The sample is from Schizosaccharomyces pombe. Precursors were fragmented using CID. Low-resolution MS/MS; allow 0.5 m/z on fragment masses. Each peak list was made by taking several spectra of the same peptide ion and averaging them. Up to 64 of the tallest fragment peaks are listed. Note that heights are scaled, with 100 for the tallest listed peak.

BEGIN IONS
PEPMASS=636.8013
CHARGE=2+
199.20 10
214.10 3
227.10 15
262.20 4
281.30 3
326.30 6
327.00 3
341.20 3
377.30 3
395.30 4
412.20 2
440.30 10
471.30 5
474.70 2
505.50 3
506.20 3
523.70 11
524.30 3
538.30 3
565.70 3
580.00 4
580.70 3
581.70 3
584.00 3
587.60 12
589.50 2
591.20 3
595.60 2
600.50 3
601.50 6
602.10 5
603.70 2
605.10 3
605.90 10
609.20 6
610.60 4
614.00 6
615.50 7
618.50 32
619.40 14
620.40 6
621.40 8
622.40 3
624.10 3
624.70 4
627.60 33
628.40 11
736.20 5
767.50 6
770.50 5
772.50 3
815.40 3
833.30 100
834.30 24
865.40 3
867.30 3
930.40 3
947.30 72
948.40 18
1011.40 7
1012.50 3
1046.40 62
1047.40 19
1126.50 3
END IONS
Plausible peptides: {"LLVNPDDEDDK": "99%"}
Modifications: none
Formula: C53H85N13O23
Cleavages seen: 8 of 10
Protein match: SWI/SNF and RSC complexes subunit ssr3 (ssr3, Q9P7S3)
Stretches of unproven order: none
Fragment ions:
- 199.20: a2
- 227.10: b2
- 262.20: y2
- 326.30: b3
- 377.30: y3
- 412.20: a4
- 440.30: b4
- 506.20: y4
- 523.70: y9++
- 627.60: parent-H2O++
- 736.20: y6
- 767.50: b7
- 833.30: y7
- 834.30: y7 isotope
- 930.40: y8-NH3
- 947.30: y8
- 948.40: y8 isotope
- 1011.40: b9
- 1012.50: b9 isotope
- 1046.40: y9
- 1047.40: y9 isotope
- 1126.50: b10